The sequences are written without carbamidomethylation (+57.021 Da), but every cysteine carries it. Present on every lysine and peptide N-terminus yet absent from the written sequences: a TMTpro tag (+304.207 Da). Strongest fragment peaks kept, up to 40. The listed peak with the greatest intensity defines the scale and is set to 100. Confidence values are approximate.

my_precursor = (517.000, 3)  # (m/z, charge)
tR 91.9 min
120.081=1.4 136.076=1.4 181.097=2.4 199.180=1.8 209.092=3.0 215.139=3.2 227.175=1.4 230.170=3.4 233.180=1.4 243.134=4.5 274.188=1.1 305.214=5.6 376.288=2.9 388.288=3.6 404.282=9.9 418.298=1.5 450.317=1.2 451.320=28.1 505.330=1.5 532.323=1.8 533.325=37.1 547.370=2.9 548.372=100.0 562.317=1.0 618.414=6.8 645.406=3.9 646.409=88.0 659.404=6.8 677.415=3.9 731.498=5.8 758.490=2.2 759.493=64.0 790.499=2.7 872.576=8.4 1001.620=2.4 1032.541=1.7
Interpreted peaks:
m/z 199.18: int LI-CO
m/z 215.14: int EL-CO
m/z 227.18: int LI
m/z 243.13: int EL
m/z 305.21: intact tag
m/z 376.29: a1
m/z 404.28: b1
m/z 451.32: y1
m/z 505.33: a2
m/z 533.33: b2
m/z 548.37: y2
m/z 618.41: a3
m/z 646.41: b3
m/z 659.40: y3-H2O
m/z 677.42: y3
m/z 731.50: a4
m/z 759.49: b4
m/z 790.50: y4
m/z 872.58: b5
m/z 1001.62: b6
Match: VELILEPK
Certainty: 99%
Other possibilities: n/a
Modified residues: only the fixed ones | Chemical formula: C60[13C]14H127N11[15N]4O19 | Intensity explained: 92% | Bond coverage: 7 of 7 | Order taken from the database: none

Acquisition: Sample organism: Rattus norvegicus. Experimental condition: material: hippocampus; time: young adult (8 weeks old at start); tmt mix: ethanol gavage and water gavage rats; fraction: 8. Cleaved with trypsin. The instrument was Q Exactive HF.